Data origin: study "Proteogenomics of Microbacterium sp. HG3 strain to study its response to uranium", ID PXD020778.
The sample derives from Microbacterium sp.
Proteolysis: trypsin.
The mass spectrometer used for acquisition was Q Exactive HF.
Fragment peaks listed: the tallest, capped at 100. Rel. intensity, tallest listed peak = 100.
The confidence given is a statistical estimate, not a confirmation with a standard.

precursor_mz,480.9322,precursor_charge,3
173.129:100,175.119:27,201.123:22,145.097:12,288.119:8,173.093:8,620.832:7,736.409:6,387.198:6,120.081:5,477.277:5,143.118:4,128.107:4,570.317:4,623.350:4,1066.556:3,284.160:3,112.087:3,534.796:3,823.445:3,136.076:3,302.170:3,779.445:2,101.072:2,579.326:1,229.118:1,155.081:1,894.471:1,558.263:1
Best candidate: SLTADLSPLRPDR, 99%
Calculated mass: 1439.7732 Da
Mass error: +1.1 ppm
Intensity explained: 88%
Stretches of unproven order: S1-L2, L6-R10, P11-D12
Ion assignments: 175.119 y1, 387.198 y3, 477.277 y8^2, 534.796 y9^2, 570.317 y10^2, 620.832 y11^2, 201.123 b2, 302.170 b3, 736.409 y6-NH3, 823.445 y7-NH3, 284.160 b3-H2O, 173.129 a2, 145.097 int. TA-CO, 155.081 int. TA-H2O, 173.093 int. TA, 229.118 int. DL, 288.119 int. TAD, 579.326 int. PLRPD, 112.087 immonium R-NH3